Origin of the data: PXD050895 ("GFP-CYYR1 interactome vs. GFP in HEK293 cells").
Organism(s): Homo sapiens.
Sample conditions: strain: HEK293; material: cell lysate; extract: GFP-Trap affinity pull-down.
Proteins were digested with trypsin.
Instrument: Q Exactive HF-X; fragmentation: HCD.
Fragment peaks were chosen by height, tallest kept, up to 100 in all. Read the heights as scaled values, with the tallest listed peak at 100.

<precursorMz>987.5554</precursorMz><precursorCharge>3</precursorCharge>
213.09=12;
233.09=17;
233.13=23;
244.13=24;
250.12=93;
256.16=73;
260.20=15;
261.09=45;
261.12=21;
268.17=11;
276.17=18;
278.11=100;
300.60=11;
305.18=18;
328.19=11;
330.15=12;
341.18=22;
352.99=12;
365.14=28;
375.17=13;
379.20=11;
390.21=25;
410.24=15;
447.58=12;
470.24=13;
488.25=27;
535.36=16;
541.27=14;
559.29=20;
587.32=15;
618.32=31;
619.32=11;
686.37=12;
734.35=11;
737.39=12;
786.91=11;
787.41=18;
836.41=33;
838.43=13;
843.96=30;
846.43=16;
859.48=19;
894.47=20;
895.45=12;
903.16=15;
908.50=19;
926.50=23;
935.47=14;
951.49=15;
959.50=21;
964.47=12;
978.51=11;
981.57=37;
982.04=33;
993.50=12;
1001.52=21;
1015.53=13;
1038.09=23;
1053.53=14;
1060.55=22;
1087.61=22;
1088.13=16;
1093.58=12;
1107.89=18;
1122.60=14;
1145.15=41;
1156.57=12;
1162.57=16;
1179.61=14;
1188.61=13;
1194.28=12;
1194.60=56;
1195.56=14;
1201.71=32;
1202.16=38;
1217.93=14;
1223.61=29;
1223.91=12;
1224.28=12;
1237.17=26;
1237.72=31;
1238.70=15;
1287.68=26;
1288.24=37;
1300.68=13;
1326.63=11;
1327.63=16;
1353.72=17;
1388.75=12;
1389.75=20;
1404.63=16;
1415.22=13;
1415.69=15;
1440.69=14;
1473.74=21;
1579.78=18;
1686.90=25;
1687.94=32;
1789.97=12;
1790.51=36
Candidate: ALAMTALDVIFKPELLEGIREDFKLK, 0.90
Mods: none
Chemical formula: C137H226N32O38S
Calculated mass: 2959.6457 Da
Protein: Xaa-Arg dipeptidase (PM20D2, Q8IYS1)
Residues: 400-425
Peak assignments: 256.16 -> b3 | 260.20 -> y2 | 470.24 -> b5-H2O | 488.25 -> b5 | 535.36 -> y4 | 541.27 -> b6-H2O | 559.29 -> b6 | 787.41 -> b8 | 843.96 -> y14^2 | 981.57 -> y16^2 | 1038.09 -> y17^2 | 1087.61 -> y9-H2O | 1145.15 -> y19^2 | 1201.71 -> y20^2 | 1388.75 -> y24^2